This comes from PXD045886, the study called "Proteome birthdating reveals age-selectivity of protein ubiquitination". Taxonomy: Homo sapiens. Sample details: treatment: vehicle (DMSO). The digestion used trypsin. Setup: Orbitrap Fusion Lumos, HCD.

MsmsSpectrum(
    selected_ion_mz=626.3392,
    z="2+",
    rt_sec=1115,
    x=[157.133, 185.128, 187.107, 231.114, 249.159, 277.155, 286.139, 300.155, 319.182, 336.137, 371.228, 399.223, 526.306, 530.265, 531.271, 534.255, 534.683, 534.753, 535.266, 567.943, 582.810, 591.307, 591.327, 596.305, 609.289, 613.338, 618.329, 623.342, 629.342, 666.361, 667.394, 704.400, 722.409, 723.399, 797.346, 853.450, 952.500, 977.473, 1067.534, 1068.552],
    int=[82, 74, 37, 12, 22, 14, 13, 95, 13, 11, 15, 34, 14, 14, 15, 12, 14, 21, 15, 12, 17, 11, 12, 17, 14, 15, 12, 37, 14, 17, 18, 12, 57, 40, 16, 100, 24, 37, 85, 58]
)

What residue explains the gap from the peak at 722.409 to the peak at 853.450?
Taking the difference yields 131.041, in agreement with methionine (M), residue mass 131.040.

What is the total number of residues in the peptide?
Residue count: 11.

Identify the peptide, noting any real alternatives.
ALDVMVSTFHK[Label:2H(4)] (confident, 99%)

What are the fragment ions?
853.450: y7+, 300.155: b3+, 1067.534: y9+, 157.133: a2+, 185.128: b2+, 722.409: y6+, 623.342: y5+, 187.107: internal VS, 399.223: b4+, 371.228: a4+, 530.265: b5+, 704.400: y6-H2O+, 231.114: internal VM

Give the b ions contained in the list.
b2, b3, b4 and b5.